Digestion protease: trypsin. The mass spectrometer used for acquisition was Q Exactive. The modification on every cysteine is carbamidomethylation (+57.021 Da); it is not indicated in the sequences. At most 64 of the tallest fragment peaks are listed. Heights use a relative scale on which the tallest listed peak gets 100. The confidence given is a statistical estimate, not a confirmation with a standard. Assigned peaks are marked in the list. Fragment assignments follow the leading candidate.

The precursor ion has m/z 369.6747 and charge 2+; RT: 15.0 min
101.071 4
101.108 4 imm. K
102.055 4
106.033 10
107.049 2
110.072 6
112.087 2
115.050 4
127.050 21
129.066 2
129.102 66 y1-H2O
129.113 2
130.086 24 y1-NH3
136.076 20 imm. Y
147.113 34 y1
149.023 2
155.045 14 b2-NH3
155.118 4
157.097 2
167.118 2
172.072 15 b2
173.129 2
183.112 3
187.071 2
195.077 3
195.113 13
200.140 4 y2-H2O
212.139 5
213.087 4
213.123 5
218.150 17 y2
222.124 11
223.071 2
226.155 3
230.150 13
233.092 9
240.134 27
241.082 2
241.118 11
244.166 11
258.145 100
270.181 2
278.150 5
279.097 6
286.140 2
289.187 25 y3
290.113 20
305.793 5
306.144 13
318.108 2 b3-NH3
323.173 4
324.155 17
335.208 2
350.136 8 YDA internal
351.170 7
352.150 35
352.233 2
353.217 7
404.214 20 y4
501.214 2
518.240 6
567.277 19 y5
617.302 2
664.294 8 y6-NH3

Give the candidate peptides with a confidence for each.
GNYDAAK
Estimated confidence: 0.99

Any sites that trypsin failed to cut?
Count: 0.

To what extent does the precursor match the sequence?
By calculation the m/z is 369.6745, which means an error of +0.6 ppm.

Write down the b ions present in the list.
b2.

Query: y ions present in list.
y1, y2, y3, y4 and y5.